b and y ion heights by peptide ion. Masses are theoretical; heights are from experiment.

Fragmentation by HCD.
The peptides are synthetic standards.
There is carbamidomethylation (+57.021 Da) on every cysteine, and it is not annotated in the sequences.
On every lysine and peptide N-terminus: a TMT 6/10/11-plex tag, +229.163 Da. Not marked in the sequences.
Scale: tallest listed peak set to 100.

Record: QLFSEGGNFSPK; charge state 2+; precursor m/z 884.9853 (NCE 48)
358.229/100 (b1); 376.276/20 (y1); 471.313/32 (b2); 473.328/35 (y2); 560.361/5 (y3); 618.381/13 (b3); 705.413/6 (b4); 707.429/1 (y4); 834.456/3 (b5); 891.477/2 (b6);
948.499/2 (b7); 1062.542/3 (b8)

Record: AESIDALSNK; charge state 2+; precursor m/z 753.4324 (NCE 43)
301.207/43 (b1); 376.276/48 (y1); 430.250/48 (b2); 490.319/24 (y2); 517.282/45 (b3); 577.351/35 (y3); 630.366/19 (b4); 690.435/13 (y4); 745.393/100 (b5); 761.472/21 (y5);
816.430/39 (b6); 876.499/11 (y6); 929.514/20 (b7)

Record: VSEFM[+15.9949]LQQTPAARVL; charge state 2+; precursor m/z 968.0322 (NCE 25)
231.170/4 (y2); 329.239/100 (b1); 387.271/12 (y3); 416.271/20 (b2); 458.309/9 (y4); 545.313/52 (b3); 626.398/70 (y6); 692.382/27 (b4); 727.446/22 (y7); 839.417/14 (b5);
852.951/24 (b13^2); 855.505/19 (y8); 902.485/36 (b14^2); 952.501/15 (b6); 983.563/17 (y9); 1080.560/10 (b7); 1096.647/12 (y10); 1208.618/12 (b8); 1243.683/6 (y11); 1309.666/20 (b9);
1390.751/8 (y12); 1519.794/3 (y13); 1606.826/15 (y14)

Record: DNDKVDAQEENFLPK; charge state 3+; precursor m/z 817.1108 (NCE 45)
237.168/2 (y2^2); 345.197/20 (b1); 376.276/37 (y1); 459.240/8 (b2); 466.266/9 (b4^2); 473.328/100 (y2); 515.800/6 (b5^2); 573.314/58 (b6^2); 574.267/49 (b3); 586.413/6 (y3);
608.832/8 (b7^2); 617.337/5 (y8^2); 672.862/13 (b8^2); 733.481/1 (y4); 737.383/9 (b9^2); 801.904/5 (b10^2); 858.926/3 (b11^2); 931.525/3 (b4); 1030.593/1 (b5); 1145.620/6 (b6);
1216.657/1 (b7)

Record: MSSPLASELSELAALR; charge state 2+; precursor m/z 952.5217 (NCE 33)
175.119/58 (y1); 288.203/7 (y2); 361.211/75 (b1); 430.277/8 (y4); 448.243/52 (b2); 535.275/100 (b3); 543.361/32 (y5); 685.388/5 (y13^2); 745.412/22 (b5); 759.436/15 (y7);
816.449/33 (b6); 872.520/29 (y8); 903.481/12 (b7); 1001.563/12 (y9); 1032.523/23 (b8); 1088.595/24 (y10); 1145.607/7 (b9); 1159.632/25 (y11); 1272.716/6 (y12); 1361.682/11 (b11);
1369.769/64 (y13); 1456.801/17 (y14); 1474.766/7 (b12); 1543.833/31 (y15); 1545.803/7 (b13); 1729.924/7 (b15)

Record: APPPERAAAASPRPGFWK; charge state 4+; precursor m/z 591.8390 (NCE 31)
301.207/46 (b1); 355.215/3 (y3^2); 376.276/23 (y1); 398.260/10 (b2); 432.252/19 (y5^2); 439.258/17 (b6^2); 501.286/52 (b13^3); 510.295/4 (b8^2); 545.814/3 (b9^2); 548.649/37 (y13^3);
558.829/7 (y7^2); 562.355/16 (y2); 581.333/12 (b10^2); 591.663/100 (y14^3); 601.667/5 (b16^3); 602.345/11 (y8^2); 624.849/24 (b11^2); 637.864/16 (y9^2); 656.365/6 (y16^3); 673.383/27 (y10^2);
688.716/96 (y17^3); 708.901/27 (y11^2); 721.408/18 (b5); 744.420/35 (y12^2); 766.445/7 (y4); 863.498/33 (y5)

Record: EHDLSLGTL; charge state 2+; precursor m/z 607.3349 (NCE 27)
132.102/6 (y1); 233.150/29 (y2); 290.171/12 (y3); 362.695/25 (b4^2); 403.255/7 (y4); 406.211/78 (b5^2); 462.753/23 (b6^2); 490.287/6 (y5); 491.264/100 (b7^2); 496.272/5 (b2);
541.788/62 (b8^2); 603.371/2 (y6); 611.299/17 (b3); 724.383/23 (b4); 811.415/29 (b5); 924.499/21 (b6); 981.520/16 (b7); 1082.568/2 (b8)

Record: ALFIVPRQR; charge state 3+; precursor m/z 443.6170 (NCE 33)
175.119/34 (y1); 278.669/31 (y4^2); 301.207/11 (b1); 303.178/9 (y2); 328.204/10 (y5^2); 384.746/5 (y6^2); 414.291/44 (b2); 458.280/11 (y7^2); 459.279/3 (y3); 513.837/16 (b7^2);
514.822/18 (y8^2); 556.331/35 (y4); 561.360/100 (b3); 577.866/10 (b8^2); 655.400/6 (y5); 674.444/55 (b4); 768.484/3 (y6); 773.512/7 (b5); 915.552/2 (y7)

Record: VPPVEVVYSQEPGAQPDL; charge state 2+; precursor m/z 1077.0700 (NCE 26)
247.129/9 (y2); 329.239/17 (b1); 344.182/100 (y3); 472.240/12 (y4); 622.413/2 (b4); 697.352/88 (y7); 751.455/7 (b5); 826.394/5 (y8); 850.524/15 (b6); 949.592/29 (b7);
1112.655/26 (b8); 1199.687/9 (b9); 1204.548/3 (y11); 1327.746/13 (b10); 1456.788/90 (b11); 1681.900/9 (b14); 1809.958/13 (b15)

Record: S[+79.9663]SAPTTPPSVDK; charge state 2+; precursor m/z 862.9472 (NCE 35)
376.276/84 (y1); 397.169/16 (b1); 436.258/16 (y6^2); 484.201/8 (b2); 491.303/18 (y2); 555.238/30 (b3); 585.832/2 (y9^2); 590.371/9 (y3); 677.403/7 (y4); 753.338/1 (b5);
774.456/26 (y5); 871.509/100 (y6); 972.556/10 (y7); 1073.604/4 (y8); 1170.657/24 (y9); 1241.694/3 (y10); 1328.726/2 (y11)

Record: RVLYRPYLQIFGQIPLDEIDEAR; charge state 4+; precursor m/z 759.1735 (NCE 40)
175.119/22 (y1); 246.156/28 (y2); 375.199/34 (y3); 386.271/7 (b1); 430.934/1 (b8^3); 459.298/1 (b5^2); 473.621/23 (b9^3); 490.226/12 (y4); 511.315/12 (b10^3); 529.262/5 (y9^2);
560.338/7 (b11^3); 579.345/5 (b12^3); 589.356/3 (b7^2); 603.310/20 (y5); 622.031/3 (b13^3); 645.898/6 (b8^2); 709.927/45 (b9^2); 732.352/33 (y6); 766.469/25 (b10^2); 840.003/15 (b11^2);
847.379/52 (y7); 868.514/52 (b12^2); 917.588/4 (b5); 932.543/78 (b13^2); 960.463/33 (y8); 989.085/5 (b14^2); 1057.516/100 (y9); 1151.667/2 (b17^2); 1170.600/3 (y10)

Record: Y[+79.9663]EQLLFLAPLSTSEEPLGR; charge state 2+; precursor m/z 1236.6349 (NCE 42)
175.119/25 (y1); 232.140/9 (y2); 345.224/3 (y3); 442.277/97 (y4); 473.200/39 (b1); 571.320/25 (y5); 602.242/51 (b2); 700.362/7 (y6); 730.301/100 (b3); 787.394/7 (y7);
843.385/68 (b4); 888.442/5 (y8); 956.469/49 (b5); 975.474/4 (y9); 1088.558/3 (y10); 1103.538/30 (b6); 1185.611/34 (y11); 1216.622/11 (b7); 1256.648/19 (y12); 1287.659/6 (b8);
1369.732/12 (y13); 1516.801/14 (y14); 1629.885/7 (y15); 1742.969/3 (y16)

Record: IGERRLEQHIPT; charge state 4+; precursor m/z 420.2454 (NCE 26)
217.118/46 (y2); 404.573/5 (b8^3); 450.260/100 (b9^3); 487.954/43 (b10^3); 529.318/2 (b3); 542.327/3 (b7^2); 606.357/8 (b8^2); 674.886/52 (b9^2)